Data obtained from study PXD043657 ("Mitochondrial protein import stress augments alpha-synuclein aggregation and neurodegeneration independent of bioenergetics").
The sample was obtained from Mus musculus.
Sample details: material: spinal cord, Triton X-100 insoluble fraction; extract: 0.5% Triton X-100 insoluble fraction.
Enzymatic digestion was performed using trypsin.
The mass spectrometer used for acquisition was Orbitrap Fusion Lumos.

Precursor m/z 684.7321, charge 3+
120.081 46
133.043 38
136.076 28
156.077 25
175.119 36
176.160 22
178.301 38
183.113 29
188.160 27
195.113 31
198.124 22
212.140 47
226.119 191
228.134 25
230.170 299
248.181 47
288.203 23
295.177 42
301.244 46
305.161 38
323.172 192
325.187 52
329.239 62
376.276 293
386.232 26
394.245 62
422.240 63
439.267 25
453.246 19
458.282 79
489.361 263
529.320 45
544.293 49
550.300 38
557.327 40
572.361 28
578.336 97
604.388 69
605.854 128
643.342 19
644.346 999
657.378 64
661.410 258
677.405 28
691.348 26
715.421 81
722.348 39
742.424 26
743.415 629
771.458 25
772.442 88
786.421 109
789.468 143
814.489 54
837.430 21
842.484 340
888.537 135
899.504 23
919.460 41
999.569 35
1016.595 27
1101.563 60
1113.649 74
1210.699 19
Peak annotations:
- 376.28: y1 +K(tmt)
- 489.36: y2 +L
- 604.39: y3 +D
- 661.41: y4 +G
- 789.47: y5 +Q
- 888.54: y6 +V
- 1016.60: y7 +Q
- 1113.65: y8 +P
- 557.33: y8 2+
- 1210.70: y9 +P
- 605.85: y9 2+
- 329.24: b1 +(tmt)-V
- 458.28: b2 +E
- 529.32: b3 +A
- 644.35: b4 +D
- 743.42: b5 +V
- 842.48: b6 +V
- 771.46: y5-H2O
- 772.44: y5-NH3
- 386.23: y5-H2O 2+
- 999.57: y7-NH3
- 301.24: a1
- 715.42: a5
- 814.49: a6
- 195.11: internal PP
- 198.12: internal PQ-CO
- 226.12: internal PQ
- 228.13: internal QV
- 323.17: internal PPQ
- 325.19: internal PQV
- 422.24: internal VPPQ
- 453.25: internal PQVQ
- 550.30: internal PPQVQ
- 230.17: whole tag
Call: (tmt)-VEADVVPPQVQGDLK(tmt)
Estimated probability: 0.99
Chemical formula: C86[13C]8H156N20[15N]2O28
Monoisotopic mass: 2051.1669 Da
Intensity explained: 80%
Cleavages seen: 14 of 14
Protein: AHNAK nucleoprotein 2 (Ahnak2, A0A7N9VR94)
Organism: Mus musculus
Neutral mass: 2051.174 Da
Stretches of unproven order: none